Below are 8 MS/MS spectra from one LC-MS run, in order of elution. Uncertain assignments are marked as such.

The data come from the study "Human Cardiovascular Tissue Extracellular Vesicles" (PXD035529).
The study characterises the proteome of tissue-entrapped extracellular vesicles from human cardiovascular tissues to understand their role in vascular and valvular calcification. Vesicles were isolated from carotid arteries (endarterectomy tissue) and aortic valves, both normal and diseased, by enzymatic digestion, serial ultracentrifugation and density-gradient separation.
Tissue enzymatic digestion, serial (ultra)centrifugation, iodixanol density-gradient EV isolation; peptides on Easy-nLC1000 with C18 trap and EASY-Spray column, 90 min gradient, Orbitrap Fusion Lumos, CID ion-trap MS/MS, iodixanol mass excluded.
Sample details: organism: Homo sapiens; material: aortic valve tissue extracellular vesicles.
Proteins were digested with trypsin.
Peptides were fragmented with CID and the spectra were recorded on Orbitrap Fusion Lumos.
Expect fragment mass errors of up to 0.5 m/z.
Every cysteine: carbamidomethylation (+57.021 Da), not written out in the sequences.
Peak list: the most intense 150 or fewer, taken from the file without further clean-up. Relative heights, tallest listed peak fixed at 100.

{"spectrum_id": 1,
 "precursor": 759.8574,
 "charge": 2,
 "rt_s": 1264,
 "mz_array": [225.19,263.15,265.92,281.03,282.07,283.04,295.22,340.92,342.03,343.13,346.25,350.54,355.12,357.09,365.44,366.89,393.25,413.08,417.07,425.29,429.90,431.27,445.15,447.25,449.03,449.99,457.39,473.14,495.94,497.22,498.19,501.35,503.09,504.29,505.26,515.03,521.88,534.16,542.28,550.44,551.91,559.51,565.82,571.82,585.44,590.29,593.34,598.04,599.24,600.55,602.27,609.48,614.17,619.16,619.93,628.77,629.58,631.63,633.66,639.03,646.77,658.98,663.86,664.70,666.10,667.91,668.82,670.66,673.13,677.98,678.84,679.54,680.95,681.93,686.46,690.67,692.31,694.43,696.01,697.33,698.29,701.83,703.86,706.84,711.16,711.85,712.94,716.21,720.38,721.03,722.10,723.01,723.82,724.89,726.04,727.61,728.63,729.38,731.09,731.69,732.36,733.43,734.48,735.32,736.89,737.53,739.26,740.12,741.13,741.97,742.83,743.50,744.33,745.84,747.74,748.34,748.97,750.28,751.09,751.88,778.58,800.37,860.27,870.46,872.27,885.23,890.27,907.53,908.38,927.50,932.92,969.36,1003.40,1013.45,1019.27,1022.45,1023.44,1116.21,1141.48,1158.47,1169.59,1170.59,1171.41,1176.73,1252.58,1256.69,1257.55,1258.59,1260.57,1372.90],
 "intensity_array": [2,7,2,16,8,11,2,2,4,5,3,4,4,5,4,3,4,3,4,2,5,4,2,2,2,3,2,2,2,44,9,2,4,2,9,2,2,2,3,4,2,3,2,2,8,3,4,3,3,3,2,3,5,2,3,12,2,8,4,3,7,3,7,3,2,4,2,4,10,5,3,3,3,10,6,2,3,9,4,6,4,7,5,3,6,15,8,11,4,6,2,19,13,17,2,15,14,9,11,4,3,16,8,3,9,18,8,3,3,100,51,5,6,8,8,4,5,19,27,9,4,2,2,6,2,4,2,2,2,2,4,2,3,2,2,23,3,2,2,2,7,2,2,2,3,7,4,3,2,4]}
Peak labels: y3 (343.13) | y5 (497.22) | y8 (870.46) | y11 (1169.59) | y12^2 (628.77) | b2 (263.15) | b4 (447.25) | b9 (1022.45) | prec-18^2 (751.09) | y5 13C (498.19) | b9 13C (1023.44) | y11 13C (1170.59)
Candidate: VYSPTTEEDPGPAR 0.35
Precursor neutral mass: 1517.700 Da

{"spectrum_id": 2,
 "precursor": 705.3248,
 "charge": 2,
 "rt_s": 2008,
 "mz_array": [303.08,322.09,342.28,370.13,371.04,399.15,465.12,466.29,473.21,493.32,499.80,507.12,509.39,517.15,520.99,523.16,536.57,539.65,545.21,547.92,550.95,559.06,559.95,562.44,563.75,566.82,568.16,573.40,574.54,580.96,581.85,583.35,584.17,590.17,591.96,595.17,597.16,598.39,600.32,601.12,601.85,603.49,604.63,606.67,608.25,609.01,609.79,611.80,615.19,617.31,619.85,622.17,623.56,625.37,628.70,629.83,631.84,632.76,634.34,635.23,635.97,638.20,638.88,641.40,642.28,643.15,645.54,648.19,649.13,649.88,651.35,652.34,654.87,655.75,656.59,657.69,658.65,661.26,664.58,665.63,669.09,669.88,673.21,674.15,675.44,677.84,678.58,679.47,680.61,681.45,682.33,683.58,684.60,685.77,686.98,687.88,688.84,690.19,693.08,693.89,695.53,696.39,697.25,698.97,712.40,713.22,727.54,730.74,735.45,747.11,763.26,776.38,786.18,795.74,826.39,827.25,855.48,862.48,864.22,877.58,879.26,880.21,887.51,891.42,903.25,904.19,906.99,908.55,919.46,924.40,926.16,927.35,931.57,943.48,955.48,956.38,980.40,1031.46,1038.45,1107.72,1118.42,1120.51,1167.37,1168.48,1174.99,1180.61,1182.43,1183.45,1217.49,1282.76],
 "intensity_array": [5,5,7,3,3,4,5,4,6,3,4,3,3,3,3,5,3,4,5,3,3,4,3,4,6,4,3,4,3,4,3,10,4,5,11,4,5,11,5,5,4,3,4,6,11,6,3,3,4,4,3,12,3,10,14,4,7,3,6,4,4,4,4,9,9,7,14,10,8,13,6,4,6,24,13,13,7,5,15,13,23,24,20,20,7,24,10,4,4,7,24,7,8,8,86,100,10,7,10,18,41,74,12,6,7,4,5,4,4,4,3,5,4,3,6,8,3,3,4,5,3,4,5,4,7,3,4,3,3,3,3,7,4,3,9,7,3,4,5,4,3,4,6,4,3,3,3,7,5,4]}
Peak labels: y4 (583.35) | y6 (826.39) | y7 (955.48) | y9 (1183.45) | b3 (342.28) | b7 (827.25) | b8-17 (924.40) | b10-18 (1217.49) | prec-18^2 (696.39) | y4 13C (584.17) | y7 13C (956.38)
Candidate: LLDLENENM(+31.99)MR 0.55; alternatively LLDLENENMM(+31.99)R 0.35
These differ only in where the modification sits.
Protein match: Formin-like protein 3 (FMNL3, Q8IVF7) | Precursor neutral mass: 1408.635 Da

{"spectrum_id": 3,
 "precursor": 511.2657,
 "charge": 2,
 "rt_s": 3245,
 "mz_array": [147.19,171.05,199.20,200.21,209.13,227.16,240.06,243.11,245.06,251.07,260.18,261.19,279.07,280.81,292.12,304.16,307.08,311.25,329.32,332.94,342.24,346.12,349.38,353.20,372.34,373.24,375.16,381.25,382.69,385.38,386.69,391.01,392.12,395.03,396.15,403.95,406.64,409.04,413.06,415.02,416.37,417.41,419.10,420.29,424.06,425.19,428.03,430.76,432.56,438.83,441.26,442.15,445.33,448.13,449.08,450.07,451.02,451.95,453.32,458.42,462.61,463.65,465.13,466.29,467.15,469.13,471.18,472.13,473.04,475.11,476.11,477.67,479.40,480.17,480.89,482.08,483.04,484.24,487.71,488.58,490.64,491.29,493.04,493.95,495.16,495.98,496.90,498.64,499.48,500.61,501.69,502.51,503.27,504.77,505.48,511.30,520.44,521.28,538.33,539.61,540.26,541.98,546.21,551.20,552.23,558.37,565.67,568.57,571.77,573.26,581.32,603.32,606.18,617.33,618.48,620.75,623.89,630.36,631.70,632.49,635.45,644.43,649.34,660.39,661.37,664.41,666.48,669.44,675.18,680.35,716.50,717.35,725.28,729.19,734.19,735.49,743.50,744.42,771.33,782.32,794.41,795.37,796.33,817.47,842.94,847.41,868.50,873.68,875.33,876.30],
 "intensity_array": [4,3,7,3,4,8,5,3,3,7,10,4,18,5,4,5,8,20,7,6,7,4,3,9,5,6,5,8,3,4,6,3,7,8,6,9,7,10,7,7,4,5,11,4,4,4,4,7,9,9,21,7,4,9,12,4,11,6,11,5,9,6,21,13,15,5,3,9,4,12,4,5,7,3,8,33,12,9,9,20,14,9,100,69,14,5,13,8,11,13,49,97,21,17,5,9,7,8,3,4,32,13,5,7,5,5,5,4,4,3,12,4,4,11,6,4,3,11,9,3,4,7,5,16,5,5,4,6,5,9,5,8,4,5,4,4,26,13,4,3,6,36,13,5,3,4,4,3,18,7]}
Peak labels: y1 (147.19) | y2 (260.18) | y3 (373.24) | y5 (630.36) | y6 (743.50) | b2 (279.07) | b3 (392.12) | b4 (521.28) | b5 (649.34) | b7 (875.33) | prec-18^2 (502.51) | b7 13C (876.30)
Candidate: DM(+31.99)LEQLLK 0.85
Precursor neutral mass: 1020.517 Da | Order not shown by the fragments: D1-M2

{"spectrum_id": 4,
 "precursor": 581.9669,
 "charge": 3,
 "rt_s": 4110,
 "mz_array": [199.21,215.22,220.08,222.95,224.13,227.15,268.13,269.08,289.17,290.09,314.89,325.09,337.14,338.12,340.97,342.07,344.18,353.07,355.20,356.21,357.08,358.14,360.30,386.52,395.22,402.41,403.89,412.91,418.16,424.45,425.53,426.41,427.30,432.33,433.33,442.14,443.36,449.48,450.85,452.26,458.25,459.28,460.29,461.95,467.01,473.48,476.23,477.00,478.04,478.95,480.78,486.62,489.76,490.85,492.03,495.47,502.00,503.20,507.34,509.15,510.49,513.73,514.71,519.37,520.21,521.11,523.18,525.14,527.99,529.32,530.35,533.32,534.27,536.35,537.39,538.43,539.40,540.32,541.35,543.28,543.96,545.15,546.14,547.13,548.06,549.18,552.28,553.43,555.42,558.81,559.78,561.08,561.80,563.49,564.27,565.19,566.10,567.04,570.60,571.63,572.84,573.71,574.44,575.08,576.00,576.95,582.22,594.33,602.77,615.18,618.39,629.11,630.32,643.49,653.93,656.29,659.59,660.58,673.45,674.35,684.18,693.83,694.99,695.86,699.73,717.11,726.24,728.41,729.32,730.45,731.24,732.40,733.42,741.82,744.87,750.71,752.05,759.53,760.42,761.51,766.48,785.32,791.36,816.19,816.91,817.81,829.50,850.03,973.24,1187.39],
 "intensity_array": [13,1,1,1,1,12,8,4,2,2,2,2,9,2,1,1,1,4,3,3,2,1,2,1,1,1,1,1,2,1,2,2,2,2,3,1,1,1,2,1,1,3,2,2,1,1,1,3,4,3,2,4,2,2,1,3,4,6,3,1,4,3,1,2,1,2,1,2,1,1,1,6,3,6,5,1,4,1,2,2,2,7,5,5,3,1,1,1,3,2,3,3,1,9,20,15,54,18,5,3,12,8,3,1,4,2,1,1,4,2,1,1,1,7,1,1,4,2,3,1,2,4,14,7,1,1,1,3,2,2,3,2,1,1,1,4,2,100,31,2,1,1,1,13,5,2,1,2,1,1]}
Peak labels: y10^2 (602.77) | y12^2 (694.99) | y13^2 (759.53) | y14^2 (816.19) | b2 (227.15) | b3 (356.21) | b4 (427.30) | a2 (199.21)
Candidate: LLEALDEM(+31.99)LTHDIAK 0.70
Precursor neutral mass: 1742.879 Da

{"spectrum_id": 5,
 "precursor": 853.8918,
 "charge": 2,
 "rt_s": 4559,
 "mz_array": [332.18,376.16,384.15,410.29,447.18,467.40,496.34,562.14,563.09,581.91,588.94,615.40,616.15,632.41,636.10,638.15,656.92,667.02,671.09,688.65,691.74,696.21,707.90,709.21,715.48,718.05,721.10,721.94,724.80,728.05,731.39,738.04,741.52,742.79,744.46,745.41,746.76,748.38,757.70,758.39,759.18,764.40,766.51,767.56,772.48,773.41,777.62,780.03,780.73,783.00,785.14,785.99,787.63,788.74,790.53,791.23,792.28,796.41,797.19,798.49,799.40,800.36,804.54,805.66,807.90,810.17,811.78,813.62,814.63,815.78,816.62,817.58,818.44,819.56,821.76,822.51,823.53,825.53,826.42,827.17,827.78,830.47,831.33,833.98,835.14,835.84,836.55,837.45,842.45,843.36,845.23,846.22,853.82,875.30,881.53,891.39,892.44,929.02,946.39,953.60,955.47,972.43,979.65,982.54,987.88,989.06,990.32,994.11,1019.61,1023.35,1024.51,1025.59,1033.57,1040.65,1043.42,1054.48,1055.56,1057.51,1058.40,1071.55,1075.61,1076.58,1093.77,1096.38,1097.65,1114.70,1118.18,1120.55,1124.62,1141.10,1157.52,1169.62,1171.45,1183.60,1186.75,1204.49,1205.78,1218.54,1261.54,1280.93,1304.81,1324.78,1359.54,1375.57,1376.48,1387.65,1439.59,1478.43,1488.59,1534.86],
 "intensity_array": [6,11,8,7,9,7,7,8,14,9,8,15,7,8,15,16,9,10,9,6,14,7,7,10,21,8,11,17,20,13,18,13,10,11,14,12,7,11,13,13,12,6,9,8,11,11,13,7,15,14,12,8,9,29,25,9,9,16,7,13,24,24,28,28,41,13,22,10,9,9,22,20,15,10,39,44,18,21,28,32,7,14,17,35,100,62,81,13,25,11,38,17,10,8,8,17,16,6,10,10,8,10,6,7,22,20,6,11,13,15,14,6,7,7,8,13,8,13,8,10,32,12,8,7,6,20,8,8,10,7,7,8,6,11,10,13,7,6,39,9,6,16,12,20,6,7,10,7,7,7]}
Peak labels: y6 (799.40) | y7 (946.39) | y8 (1075.61) | y9 (1204.49) | y10 (1261.54) | y11 (1375.57) | y12 (1488.59) | b3 (332.18) | b6 (632.41) | b9 (1071.55) | b6-17 (615.40) | b8-17 (891.39) | b9-17 (1054.48) | a9 (1043.42) | a10 (1157.52) | prec-18^2 (845.23) | b9-17 13C (1055.56) | y8 13C (1076.58) | y11 13C (1376.48)
Candidate: FALNGEEFM(+31.99)NFDLK 0.40
Precursor neutral mass: 1705.769 Da

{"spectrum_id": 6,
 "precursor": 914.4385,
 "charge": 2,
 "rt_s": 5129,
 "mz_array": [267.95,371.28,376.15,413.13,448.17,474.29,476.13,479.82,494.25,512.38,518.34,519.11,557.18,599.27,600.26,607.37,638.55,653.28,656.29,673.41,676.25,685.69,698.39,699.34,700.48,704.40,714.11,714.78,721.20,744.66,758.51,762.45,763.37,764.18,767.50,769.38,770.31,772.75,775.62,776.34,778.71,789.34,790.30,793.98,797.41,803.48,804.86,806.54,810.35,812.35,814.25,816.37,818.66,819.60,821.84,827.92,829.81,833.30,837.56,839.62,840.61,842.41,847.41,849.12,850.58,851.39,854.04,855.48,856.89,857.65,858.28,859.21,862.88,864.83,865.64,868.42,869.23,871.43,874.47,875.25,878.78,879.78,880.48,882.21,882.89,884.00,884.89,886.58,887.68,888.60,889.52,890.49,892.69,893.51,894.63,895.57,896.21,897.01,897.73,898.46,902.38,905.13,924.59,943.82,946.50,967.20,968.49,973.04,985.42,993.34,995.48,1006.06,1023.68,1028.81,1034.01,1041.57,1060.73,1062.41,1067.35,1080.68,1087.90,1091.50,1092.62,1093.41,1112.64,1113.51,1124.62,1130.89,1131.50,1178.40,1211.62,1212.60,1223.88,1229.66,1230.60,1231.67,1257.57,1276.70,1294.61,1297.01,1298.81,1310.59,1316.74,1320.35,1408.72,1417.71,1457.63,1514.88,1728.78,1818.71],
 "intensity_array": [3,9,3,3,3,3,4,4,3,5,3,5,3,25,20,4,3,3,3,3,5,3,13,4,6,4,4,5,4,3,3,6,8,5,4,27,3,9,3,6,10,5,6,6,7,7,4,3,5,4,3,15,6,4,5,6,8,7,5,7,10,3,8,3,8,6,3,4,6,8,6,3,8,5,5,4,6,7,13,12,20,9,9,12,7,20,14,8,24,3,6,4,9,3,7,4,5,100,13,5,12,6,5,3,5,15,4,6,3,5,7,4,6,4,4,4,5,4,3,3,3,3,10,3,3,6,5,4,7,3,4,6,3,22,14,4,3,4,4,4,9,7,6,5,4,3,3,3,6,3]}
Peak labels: y4 (512.38) | y5 (599.27) | y6 (698.39) | y7 (769.38) | y9 (995.48) | y10 (1124.62) | y11 (1310.59) | b5 (518.34) | b6 (704.40) | b7 (833.30) | b8 (946.50) | b11 (1229.66) | b12 (1316.74) | y4-18 (494.25) | b7-17 (816.37) | b9-18 (1041.57) | b10-18 (1112.64) | b11-18 (1211.62) | b12-18 (1298.81) | y6 13C (699.34) | y7 13C (770.31) | b11 13C (1230.60)
Candidate: DSITTWEILAVSM(+31.99)SDK 0.85
Protein match: Complement C3 (C3, P01024) | Precursor neutral mass: 1826.862 Da | Order not shown by the fragments: D1-T5, M13-K16

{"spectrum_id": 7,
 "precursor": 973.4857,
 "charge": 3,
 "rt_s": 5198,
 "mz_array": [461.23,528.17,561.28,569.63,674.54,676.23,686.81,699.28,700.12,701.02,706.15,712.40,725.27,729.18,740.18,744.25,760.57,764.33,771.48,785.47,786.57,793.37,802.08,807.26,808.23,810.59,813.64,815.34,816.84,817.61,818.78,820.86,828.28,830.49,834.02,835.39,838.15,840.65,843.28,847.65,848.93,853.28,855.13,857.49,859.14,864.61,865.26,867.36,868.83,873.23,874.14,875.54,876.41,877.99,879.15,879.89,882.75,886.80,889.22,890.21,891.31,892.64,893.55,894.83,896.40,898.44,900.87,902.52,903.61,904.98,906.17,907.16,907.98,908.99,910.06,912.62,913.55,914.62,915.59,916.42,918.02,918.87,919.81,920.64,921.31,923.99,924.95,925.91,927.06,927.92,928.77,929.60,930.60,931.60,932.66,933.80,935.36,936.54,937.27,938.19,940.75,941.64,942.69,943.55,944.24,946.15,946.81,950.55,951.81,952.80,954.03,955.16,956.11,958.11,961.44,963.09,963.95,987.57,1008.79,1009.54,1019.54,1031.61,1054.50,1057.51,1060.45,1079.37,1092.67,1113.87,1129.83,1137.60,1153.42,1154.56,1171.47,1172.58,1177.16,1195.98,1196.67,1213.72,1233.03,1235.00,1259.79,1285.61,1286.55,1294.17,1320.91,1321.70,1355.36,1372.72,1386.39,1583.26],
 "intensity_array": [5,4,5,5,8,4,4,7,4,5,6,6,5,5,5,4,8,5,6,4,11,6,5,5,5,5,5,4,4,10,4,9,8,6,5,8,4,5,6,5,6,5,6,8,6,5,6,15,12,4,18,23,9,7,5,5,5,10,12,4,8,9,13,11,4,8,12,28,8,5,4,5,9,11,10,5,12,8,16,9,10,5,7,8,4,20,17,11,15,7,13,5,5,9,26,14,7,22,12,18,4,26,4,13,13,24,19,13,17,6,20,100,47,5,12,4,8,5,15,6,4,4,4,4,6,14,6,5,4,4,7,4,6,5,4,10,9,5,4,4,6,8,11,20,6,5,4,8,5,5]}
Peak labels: y5 (561.28) | y6 (674.54) | y8 (902.52) | y12 (1372.72) | y15^2 (874.14) | y21^2 (1195.98) | b5 (528.17) | b9 (987.57) | b11 (1171.47) | b12 (1285.61) | b16^2 (894.83) | b17^2 (951.81) | b18^2 (1008.79) | y8 13C (903.61) | b11 13C (1172.58)
Candidate: TETPVSQEDALNLM(+15.99)NENIDILETAIK picked at isotope +1 0.90
Protein match: Pantetheine hydrolase VNN2 (VNN2, O95498) | Precursor neutral mass: 2917.435 Da (M+1 peak) | Order not shown by the fragments: T1-V5, S6-D9, A10-L11, L13-M14, N15-E16, D19-I20, E22-K26

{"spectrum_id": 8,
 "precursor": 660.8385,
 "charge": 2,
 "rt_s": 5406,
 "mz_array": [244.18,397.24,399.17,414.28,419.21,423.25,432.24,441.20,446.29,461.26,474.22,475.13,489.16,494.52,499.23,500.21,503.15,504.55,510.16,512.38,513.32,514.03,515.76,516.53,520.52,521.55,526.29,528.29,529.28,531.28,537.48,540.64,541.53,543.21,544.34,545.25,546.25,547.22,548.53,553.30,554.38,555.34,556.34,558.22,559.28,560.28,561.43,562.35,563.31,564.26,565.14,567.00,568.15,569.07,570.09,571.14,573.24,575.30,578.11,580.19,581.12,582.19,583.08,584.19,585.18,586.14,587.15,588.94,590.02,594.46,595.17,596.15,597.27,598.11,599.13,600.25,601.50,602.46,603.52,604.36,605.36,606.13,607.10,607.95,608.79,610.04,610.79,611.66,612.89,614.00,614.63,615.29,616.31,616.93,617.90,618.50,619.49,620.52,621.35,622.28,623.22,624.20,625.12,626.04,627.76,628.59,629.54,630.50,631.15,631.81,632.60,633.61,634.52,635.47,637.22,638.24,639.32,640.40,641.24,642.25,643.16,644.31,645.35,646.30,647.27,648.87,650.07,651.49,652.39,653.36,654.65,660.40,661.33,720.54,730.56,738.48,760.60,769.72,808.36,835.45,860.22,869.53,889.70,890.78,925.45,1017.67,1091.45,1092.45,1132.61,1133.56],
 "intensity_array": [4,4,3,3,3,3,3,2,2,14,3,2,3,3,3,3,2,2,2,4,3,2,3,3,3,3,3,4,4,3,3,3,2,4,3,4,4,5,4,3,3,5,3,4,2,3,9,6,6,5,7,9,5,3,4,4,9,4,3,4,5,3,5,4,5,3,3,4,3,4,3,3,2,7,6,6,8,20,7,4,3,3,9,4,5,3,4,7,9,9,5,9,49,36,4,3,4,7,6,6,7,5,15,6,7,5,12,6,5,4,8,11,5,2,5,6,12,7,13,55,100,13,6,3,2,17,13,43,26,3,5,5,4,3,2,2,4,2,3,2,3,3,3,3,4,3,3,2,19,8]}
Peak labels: y4 (432.24) | y5 (561.43) | b4 (397.24) | b5 (512.38) | b10 (1132.61) | b6-18 (641.24) | prec-18^2 (651.49) | b10 13C (1133.56)
Candidate: LGILDFTEQDVA 0.50
Precursor neutral mass: 1319.662 Da